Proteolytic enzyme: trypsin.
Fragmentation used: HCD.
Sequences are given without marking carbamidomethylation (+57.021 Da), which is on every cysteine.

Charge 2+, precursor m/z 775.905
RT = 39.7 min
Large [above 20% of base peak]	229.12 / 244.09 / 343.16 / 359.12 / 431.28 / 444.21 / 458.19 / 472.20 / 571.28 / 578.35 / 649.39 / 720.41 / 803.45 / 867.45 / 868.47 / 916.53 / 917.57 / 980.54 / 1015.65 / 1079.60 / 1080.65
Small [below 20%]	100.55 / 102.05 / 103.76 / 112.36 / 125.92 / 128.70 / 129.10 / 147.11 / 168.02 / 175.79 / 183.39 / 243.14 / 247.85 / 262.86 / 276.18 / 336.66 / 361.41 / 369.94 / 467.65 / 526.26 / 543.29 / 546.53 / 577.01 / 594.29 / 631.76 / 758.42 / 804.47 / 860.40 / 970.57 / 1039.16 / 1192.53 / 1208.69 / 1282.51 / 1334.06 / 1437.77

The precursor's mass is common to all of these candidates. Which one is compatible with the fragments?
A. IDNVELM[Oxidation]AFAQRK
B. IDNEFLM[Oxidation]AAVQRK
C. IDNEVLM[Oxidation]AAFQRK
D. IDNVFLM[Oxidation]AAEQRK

C - IDNEVLM[Oxidation]AAFQRK. Matching the b and y ions to the spectrum gives 9 for A, 6 for B, 11 for C and 4 for D.

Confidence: high, 99%
Ions assigned:
102.05: imm E
129.10: y(1)-H2O
147.11: y(1)
229.12: b(2)
244.09: int NE
343.16: b(3)
359.12: int DNE
431.28: y(3)
472.20: b(4)
571.28: b(5)
649.39: y(5)
720.41: y(6)
803.45: y(7)-CH4SO
867.45: y(7)
916.53: y(8)-CH4SO
980.54: y(8)
1079.60: y(9)